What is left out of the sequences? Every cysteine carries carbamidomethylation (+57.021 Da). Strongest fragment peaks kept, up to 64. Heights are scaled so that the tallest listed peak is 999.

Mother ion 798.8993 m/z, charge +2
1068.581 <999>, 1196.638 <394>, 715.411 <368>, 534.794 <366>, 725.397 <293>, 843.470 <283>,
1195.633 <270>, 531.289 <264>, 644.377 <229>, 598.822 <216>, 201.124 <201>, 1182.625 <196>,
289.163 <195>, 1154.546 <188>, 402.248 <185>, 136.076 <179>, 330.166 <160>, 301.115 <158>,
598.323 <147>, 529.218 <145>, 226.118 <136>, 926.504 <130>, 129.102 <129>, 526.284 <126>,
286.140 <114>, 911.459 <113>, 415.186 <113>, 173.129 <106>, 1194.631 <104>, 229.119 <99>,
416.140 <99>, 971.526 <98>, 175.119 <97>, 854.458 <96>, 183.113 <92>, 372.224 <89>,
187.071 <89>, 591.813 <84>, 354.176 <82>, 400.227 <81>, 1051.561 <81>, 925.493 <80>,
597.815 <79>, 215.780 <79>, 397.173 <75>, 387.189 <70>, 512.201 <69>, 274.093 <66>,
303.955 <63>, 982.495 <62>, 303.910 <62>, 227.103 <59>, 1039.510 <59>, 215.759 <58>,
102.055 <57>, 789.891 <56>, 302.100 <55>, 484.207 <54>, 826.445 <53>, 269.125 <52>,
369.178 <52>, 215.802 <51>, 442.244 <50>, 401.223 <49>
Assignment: LDGENPQQALEINR
Estimated confidence: 90%
Other contenders: none close
Calculated monoisotopic mass: 1595.7903 Da; Cleavages seen: 12 of 13; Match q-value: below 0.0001; Protein match: Myosin XVB (Myo15b, I7HPW8); Position in protein: 1504-1517; Taxon: Mus musculus; Measured neutral mass: 1595.784 Da
Peak labels: 102.055 = imm. E, 175.119 = y1, 187.071 = internal GE, 201.124 = a2, 226.118 = internal PQ, 229.119 = b2, 286.140 = b3, 289.163 = y2, 301.115 = internal GEN, 302.100 = internal DGE, 354.176 = internal PQQ, 387.189 = a4, 397.173 = b4-H2O, 402.248 = y3, 415.186 = b4, 416.140 = internal DGEN, 512.201 = b5-NH3, 526.284 = y9-NH3 2+, 531.289 = y4, 534.794 = y9 2+, 591.813 = y10 2+, 644.377 = y5, 715.411 = y6, 826.445 = y7-NH3, 843.470 = y7, 971.526 = y8, 1051.561 = y9-NH3, 1068.581 = y9, 1182.625 = y10

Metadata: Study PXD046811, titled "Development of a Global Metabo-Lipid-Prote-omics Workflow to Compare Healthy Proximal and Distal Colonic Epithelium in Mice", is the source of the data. Organism of origin: Mus musculus. The sample: genotype: wild type; health: healthy. The proteins underwent trypsin digestion. Instrument and fragmentation method: Q Exactive HF-X, HCD.